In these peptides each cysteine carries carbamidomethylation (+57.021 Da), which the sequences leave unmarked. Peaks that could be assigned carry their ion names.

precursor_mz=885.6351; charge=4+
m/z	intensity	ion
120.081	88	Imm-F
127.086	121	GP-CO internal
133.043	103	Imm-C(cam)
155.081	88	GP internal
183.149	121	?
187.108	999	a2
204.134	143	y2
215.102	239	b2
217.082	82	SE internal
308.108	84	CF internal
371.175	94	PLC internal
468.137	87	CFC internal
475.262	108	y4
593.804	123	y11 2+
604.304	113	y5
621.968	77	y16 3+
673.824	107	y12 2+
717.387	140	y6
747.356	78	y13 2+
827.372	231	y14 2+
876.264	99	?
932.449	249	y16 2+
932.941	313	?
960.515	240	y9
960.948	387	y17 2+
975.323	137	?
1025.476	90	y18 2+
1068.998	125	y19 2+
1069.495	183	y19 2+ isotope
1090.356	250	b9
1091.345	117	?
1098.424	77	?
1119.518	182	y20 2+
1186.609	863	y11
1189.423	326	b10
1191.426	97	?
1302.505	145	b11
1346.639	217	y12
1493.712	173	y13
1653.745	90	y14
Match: N(+0.98)VSECSHDCVLTSEGPLCFCPEGSVLERDGK (prob. 95%)
PTMs: deamidation on N1; Theoretical neutral mass: 3538.5109 Da; Explained intensity: 87%; Bond coverage: 17 of 30; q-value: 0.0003; Organism: Homo sapiens

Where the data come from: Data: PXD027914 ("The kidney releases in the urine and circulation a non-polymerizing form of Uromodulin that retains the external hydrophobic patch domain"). The sample was sourced from Homo sapiens. Sample conditions: material: urine; method: Orbitrap Exploris 480, FAIMS 3 compensation voltages, 180 min gradient. The digestion used trypsin. Fragmentation: HCD.